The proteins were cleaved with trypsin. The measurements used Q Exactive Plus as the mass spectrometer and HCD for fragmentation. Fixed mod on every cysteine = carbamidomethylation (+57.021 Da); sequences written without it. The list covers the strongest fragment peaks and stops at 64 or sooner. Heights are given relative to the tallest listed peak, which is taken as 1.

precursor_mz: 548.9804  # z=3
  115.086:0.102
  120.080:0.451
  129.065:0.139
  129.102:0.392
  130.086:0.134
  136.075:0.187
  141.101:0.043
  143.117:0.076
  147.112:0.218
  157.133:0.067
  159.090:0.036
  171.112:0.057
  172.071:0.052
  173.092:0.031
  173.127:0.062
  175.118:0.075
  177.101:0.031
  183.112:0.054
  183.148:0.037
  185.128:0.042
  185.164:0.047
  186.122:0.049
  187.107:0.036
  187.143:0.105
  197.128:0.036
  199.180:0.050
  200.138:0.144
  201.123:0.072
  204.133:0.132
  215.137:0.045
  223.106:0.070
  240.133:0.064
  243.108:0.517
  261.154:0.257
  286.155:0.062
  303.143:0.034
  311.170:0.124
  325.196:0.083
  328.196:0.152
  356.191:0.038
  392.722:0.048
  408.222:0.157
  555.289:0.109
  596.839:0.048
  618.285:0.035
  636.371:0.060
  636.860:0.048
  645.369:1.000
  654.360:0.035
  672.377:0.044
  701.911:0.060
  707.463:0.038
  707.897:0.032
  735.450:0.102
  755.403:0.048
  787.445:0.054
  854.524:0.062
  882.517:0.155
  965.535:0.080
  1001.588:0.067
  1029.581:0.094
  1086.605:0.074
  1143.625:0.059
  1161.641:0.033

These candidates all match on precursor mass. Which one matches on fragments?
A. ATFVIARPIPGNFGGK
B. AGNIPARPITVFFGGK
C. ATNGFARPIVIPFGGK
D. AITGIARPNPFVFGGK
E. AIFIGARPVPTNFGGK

Choice B, AGNIPARPITVFFGGK. The b and y ions that match come to 6 for A, 15 for B, 6 for C, 7 for D and 7 for E.

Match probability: 99%
Assignments: 120.080 F immonium, 129.065 b2, 129.102 y1-H2O, 130.086 y1-NH3, 147.112 y1, 172.071 int. GN, 173.127 int. TV-CO, 183.112 int. TV-H2O, 186.122 y2-H2O, 187.107 y2-NH3, 187.143 int. IT-CO, 197.128 int. IT-H2O, 201.123 int. TV, 204.133 y2, 215.137 int. IT, 243.108 b3, 261.154 y3, 325.196 int. PAR, 328.196 a4, 356.191 b4, 408.222 y4, 555.289 y5, 596.839 y11^2+, 636.860 y12-NH3^2+, 645.369 y12^2+, 654.360 y6, 701.911 y13^2+, 755.403 y7, 787.445 y15^2+, 965.535 y9